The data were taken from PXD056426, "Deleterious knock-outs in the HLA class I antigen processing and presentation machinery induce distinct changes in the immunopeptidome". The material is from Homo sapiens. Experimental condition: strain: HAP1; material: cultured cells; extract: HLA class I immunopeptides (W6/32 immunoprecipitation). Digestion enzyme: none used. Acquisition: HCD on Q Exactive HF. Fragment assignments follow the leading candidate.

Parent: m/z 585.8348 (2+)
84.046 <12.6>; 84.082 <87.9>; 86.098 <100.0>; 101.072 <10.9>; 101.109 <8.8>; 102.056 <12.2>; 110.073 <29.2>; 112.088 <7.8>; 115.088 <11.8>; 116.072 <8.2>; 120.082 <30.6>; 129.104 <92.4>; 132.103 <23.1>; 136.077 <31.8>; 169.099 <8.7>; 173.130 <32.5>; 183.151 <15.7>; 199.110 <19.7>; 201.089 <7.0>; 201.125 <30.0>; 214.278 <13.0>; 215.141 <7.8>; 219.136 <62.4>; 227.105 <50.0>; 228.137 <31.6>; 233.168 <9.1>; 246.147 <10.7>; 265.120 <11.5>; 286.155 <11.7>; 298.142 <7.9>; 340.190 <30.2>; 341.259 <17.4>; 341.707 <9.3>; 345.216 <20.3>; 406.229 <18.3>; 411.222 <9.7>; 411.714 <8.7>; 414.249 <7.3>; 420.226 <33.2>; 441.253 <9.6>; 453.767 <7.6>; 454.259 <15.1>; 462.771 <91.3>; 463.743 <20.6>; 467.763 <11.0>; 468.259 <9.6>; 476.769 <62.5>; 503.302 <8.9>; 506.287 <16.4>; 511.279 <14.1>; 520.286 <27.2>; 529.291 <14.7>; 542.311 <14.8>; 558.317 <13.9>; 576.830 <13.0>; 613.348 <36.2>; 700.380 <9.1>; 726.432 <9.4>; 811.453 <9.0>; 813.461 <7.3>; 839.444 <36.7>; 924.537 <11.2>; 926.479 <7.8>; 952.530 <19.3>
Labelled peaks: 84.046 [immonium E-H2O], 84.082 [immonium K-NH3], 86.098 [immonium L/I], 101.072 [immonium Q], 101.109 [immonium K], 102.056 [immonium E], 112.088 [immonium R-NH3], 132.103 [y1], 201.125 [y2-H2O], 219.136 [y2], 286.155 [b2], 298.142 [internal-APE], 340.190 [internal-PEL], 411.222 [b7-H2O++], 411.714 [b7-NH3++], 414.249 [b3], 420.226 [b7++], 467.763 [b8-H2O++], 468.259 [b8-NH3++], 476.769 [b8++], 511.279 [b9-H2O++], 520.286 [b9++], 542.311 [b4], 558.317 [y5], 576.830 [precursor-H2O++], 613.348 [b5], 811.453 [a7], 839.444 [b7], 924.537 [a8], 952.530 [b8]
Best candidate: REKQAPELSL
Estimated confidence: 99%
Next best: none in contention
Modifications: none; Molecular formula: C50H87N15O17; Theoretical neutral mass: 1169.6404 Da; Intensity explained: 51%; Bonds covered: 7 of 9; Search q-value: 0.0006; Organism: Homo sapiens; Observed mass: 1169.655 Da